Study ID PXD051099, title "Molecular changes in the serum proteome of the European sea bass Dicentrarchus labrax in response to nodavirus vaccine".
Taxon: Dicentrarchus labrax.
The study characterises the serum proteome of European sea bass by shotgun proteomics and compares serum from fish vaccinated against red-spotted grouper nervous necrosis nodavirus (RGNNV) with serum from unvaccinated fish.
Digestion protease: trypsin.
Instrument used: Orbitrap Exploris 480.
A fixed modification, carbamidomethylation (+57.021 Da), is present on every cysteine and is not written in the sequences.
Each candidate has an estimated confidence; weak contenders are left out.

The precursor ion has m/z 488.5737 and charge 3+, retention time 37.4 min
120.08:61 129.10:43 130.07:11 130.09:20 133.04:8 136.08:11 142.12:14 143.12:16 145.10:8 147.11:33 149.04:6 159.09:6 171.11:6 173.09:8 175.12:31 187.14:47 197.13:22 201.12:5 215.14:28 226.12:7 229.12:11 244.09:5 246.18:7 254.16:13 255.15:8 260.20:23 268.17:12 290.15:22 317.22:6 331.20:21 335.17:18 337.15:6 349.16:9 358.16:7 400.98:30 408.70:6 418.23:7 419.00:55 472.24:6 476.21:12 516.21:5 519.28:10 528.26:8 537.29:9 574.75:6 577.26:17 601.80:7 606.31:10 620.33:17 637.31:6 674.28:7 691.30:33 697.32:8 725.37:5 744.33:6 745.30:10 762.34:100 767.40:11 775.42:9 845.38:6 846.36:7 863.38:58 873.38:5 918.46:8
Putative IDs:
  PRPWCFTTSPSK, almost certain, 99%
Elemental formula: C66H98N18O18S; Monoisotopic mass: 1462.7027 Da; Mass error: -2.4 ppm; Bonds covered: 8 of 11; Source protein: Plasminogen (plg, A0A8C4EPU0); Protein's organism: Dicentrarchus labrax; Precursor neutral mass: 1462.699 Da
Annotation: [(120.08, "Imm-F"), (129.10, "y1-H2O"), (130.09, "y1-NH3"), (133.04, "Imm-C(cam)"), (147.11, "y1"), (159.09, "Imm-W"), (254.16, "b2"), (331.20, "y3"), (349.16, "b5^2+"), (418.23, "y4"), (519.28, "y5"), (537.29, "b4"), (620.33, "y6"), (697.32, "b5"), (767.40, "y7")]